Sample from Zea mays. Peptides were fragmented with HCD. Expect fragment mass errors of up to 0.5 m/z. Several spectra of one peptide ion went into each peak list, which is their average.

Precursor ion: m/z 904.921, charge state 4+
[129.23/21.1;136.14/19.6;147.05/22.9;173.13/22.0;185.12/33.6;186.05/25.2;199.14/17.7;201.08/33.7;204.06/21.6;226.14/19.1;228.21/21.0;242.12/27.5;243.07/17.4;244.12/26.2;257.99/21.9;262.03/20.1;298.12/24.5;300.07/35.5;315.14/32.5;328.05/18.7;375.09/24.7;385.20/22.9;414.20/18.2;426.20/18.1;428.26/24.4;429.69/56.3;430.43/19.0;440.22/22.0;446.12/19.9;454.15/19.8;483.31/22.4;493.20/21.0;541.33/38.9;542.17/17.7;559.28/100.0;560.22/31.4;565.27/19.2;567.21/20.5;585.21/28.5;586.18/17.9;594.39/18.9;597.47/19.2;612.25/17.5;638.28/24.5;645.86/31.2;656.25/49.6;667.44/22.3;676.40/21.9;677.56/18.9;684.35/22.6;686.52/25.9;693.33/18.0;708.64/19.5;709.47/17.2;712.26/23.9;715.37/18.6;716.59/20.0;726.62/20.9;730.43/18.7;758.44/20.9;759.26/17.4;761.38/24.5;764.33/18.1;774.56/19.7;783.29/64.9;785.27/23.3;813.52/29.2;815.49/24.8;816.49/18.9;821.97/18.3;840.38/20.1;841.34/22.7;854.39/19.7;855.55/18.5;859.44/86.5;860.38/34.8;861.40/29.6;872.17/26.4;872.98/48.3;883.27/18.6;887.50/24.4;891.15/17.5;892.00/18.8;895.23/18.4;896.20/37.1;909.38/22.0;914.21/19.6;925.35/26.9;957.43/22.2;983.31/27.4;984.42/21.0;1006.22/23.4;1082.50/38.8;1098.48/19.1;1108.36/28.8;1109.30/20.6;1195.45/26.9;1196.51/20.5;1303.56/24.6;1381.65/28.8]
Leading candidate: PSEASLAEESVSTNGQQIEQEVSGDSVPSDPSIDK
Chance of being right: 90%
Calculated mass: 3615.6548 Da
Intensity explained: 29%
Residues whose order the peaks leave open: P1-S2, E3-A4, S5-L6, E9-I18, E19-V22, S23-S26, S29-D30, P31-S32
Fragment ions:
y1+	147.05
b2+	185.12
y2-H2O+	244.12
y2+	262.03
y3+	375.09
b4+	385.20
y8++	429.69
b5-H2O+	454.15
y5+	559.28
y5+ isotope	560.22
b6-H2O+	567.21
b6+	585.21
b7-H2O+	638.28
b7+	656.25
y7+	761.38
b8+	785.27
y8-H2O+	840.38
y8-NH3+	841.34
y17++	895.23
y9+	957.43
b10-H2O+	983.31
b10-H2O+ isotope	984.42
b11-H2O+	1082.50
y21++ or b21++	1108.36
y13+	1303.56